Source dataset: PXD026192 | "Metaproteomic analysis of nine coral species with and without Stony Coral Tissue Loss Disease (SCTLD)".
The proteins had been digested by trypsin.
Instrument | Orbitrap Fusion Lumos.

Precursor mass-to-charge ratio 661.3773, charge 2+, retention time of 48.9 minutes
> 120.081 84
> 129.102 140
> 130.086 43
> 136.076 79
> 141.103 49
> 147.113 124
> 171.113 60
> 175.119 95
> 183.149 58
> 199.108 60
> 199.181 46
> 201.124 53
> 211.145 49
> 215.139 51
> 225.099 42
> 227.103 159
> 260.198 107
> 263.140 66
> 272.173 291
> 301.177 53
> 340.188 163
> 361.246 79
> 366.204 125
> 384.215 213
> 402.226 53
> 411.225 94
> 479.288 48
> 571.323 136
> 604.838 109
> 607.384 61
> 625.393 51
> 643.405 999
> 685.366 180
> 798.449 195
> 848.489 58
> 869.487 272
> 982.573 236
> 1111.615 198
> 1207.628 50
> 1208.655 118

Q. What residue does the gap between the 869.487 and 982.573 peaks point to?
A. The gap amounts to 113.086; the matching residue is leucine or isoleucine (L/I) at residue mass 113.084.

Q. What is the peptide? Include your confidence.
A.
* IPELAINPLADR (confidence 99%)

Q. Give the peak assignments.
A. 175.119 is y1, 183.149 is a2, 211.145 is b2, 340.188 is b3, 411.225 is int(PELA), 571.323 is y5, 604.838 is y11^2, 685.366 is y6, 798.449 is y7, 848.489 is b8, 869.487 is y8, 982.573 is y9, 1111.615 is y10

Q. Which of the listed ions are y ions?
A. y1, y5, y6, y7, y8, y9, y10 and y11.

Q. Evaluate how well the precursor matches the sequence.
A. By calculation the m/z is 661.3774, which means an error of -0.1 ppm.